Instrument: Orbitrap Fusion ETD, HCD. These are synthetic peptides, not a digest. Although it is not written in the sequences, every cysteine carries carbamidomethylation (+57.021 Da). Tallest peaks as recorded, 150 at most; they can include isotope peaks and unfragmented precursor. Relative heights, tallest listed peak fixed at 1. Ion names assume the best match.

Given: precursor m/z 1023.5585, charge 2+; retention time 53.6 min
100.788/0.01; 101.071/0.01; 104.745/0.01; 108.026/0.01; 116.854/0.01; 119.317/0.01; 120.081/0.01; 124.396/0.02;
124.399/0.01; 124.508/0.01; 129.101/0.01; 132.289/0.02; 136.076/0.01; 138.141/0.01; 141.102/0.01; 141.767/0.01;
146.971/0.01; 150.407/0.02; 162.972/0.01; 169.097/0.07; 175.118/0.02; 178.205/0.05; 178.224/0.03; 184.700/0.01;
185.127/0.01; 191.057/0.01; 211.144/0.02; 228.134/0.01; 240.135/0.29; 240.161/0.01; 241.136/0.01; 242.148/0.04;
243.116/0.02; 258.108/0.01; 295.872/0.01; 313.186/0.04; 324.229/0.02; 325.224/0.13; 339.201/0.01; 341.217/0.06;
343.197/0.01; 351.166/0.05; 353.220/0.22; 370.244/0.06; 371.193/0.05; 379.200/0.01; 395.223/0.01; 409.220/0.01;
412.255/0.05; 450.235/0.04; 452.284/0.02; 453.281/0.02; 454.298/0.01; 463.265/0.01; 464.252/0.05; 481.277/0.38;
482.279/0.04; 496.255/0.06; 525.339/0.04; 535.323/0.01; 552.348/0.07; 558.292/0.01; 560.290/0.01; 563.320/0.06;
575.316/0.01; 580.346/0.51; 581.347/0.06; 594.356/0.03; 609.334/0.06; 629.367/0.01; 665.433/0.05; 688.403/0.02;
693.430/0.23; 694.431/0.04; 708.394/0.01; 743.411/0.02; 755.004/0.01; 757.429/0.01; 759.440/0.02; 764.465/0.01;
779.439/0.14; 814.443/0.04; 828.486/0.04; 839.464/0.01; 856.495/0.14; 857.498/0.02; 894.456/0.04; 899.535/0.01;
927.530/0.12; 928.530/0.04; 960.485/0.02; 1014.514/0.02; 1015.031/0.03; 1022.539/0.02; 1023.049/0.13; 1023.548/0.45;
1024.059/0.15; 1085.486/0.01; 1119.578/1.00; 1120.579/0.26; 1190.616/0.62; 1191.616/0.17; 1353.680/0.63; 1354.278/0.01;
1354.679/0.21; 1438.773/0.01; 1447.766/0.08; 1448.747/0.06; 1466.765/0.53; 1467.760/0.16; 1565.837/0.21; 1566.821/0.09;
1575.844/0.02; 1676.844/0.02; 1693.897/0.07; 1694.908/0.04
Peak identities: y10 = 1119.578, y12 = 1353.680, y11 = 1190.616, y13 = 1466.765, b6 = 580.346, precursor 2+ = 1023.548, b5 = 481.277, b3 = 240.135, y10 isotope = 1120.579, b7 = 693.430, b4 = 353.220, y14 = 1565.837, y12 isotope = 1354.679, y11 isotope = 1191.616, y13 isotope = 1467.760, precursor 2+ isotope = 1024.059, b8 = 856.495, y7 = 779.439, a4 = 325.224, b9 = 927.530, y14 isotope = 1566.821, b2 = 169.097, y15 = 1693.897, a6 = 552.348, y13-H2O = 1448.747, b6-NH3 = 563.320, y5 = 609.334, y4 = 496.255, b6 isotope = 581.347, LQV internal = 341.217, a7 = 665.433, ALQV internal = 412.255, b5-NH3 = 464.252, ALQ internal = 313.186, LQ internal = 242.148, b5 isotope = 482.279, b7 isotope = 694.431, a8 = 828.486, y15 isotope = 1694.908, b9 isotope = 928.530, precursor-NH3 2+ = 1015.031, b8 isotope = 857.498, y1 = 175.118, a5 = 453.281, b8-NH3 = 839.464, y3 = 409.220, y10 2+ = 560.290, b5-H2O = 463.265, imm Y = 136.076, LQVL internal = 454.298, b3 isotope = 241.136, a2 = 141.102, a9 = 899.535, QV internal = 228.134, imm Q = 101.071, AL internal = 185.127, imm F = 120.081
First choice: PAALQVLYAPQDAVLSSFR
Match confidence: 99%
Formula: C94H148N24O27 | Calculated monoisotopic mass: 2045.0946 Da | Error: +3.8 ppm | Residues whose order the peaks leave open: P1-A2, P10-D12, A13-V14, S17-F18